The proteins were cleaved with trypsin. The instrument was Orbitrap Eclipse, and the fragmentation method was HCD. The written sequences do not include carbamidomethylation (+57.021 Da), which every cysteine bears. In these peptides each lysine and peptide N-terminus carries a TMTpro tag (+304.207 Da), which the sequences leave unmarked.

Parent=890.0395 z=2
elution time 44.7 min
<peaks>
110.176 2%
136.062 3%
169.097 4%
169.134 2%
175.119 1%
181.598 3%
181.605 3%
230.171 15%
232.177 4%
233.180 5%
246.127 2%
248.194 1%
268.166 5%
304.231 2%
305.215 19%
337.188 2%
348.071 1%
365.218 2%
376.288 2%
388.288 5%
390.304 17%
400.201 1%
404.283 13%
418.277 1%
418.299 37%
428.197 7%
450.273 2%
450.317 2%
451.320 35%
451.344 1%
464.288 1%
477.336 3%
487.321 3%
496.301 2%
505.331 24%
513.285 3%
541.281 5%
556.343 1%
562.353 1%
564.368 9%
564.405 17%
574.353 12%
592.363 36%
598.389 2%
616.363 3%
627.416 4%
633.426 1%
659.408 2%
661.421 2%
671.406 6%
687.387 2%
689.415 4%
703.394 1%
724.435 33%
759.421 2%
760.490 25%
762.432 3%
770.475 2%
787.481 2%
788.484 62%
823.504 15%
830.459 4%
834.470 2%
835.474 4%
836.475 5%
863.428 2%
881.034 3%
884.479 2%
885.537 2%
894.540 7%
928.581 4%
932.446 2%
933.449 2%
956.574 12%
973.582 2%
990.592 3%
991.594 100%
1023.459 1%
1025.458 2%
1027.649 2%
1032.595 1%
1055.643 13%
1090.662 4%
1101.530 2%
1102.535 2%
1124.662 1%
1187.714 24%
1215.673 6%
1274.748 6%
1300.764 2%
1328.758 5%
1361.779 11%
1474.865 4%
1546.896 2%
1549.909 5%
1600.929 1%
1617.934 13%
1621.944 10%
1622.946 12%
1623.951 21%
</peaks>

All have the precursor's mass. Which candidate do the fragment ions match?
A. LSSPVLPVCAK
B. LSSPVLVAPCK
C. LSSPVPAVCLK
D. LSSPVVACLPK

C; LSSPVPAVCLK.

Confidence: 99%
Peak annotations:
m/z 451.32: y1
m/z 564.41: y2
m/z 724.44: y3
m/z 823.50: y4
m/z 894.54: y5
m/z 991.59: y6
m/z 496.30: y6++
m/z 1090.66: y7
m/z 1187.71: y8
m/z 1274.75: y9
m/z 1361.78: y10
m/z 418.30: b1
m/z 505.33: b2
m/z 592.36: b3
m/z 689.42: b4
m/z 788.48: b5
m/z 885.54: b6
m/z 956.57: b7
m/z 1055.64: b8
m/z 1215.67: b9
m/z 1328.76: b10
m/z 487.32: b2-H2O
m/z 574.35: b3-H2O
m/z 671.41: b4-H2O
m/z 770.48: b5-H2O
m/z 390.30: a1
m/z 477.34: a2
m/z 564.37: a3
m/z 661.42: a4
m/z 760.49: a5
m/z 928.58: a7
m/z 1027.65: a8
m/z 1300.76: a10
m/z 881.03: parent-H2O++
m/z 169.10: int. PA
m/z 268.17: int. VPA
m/z 365.22: int. PVPA
m/z 428.20: int. PAVC
m/z 464.29: int. PVPAV
m/z 541.28: int. PAVCL
m/z 305.22: intact tag